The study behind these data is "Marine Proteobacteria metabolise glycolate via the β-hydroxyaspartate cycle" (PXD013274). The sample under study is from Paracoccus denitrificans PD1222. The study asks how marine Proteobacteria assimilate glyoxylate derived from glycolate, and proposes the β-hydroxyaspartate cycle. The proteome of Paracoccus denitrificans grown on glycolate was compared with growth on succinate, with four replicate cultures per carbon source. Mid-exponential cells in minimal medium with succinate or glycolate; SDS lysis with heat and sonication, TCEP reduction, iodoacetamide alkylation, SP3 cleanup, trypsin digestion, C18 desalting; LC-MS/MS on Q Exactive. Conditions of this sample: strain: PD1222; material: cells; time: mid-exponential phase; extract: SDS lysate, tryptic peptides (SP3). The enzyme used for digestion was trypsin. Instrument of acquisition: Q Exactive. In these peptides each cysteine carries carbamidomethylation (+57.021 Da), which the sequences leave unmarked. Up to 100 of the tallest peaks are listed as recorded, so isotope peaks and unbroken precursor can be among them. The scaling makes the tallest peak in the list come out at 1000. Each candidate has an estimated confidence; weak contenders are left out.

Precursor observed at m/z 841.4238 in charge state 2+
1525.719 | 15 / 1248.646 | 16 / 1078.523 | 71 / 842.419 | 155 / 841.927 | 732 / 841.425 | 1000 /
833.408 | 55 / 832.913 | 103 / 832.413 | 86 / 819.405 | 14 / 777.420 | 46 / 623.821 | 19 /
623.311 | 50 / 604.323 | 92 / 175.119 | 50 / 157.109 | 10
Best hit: RPQAPAGTPSDAVMQR
Confidence: 0.90
Chemical formula: C69H116N24O23S; Calculated mass: 1680.8366 Da; Mass error: -2.1 ppm; Matched intensity: 89%; Backbone bonds with an ion: 4 of 15; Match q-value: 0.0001; From protein: Cell division protein FtsZ (ftsZ, A1BAK7); Observed mass: 1680.833 Da
Interpreted peaks: [(175.119, "y1"), (604.323, "y5"), (1525.719, "y15"), (1078.523, "b11"), (1248.646, "b13"), (157.109, "y1-H2O"), (832.413, "precursor-H2O²⁺"), (832.913, "precursor-NH3²⁺"), (841.425, "precursor²⁺"), (833.408, "precursor-NH3²⁺+i"), (841.927, "precursor²⁺+i")]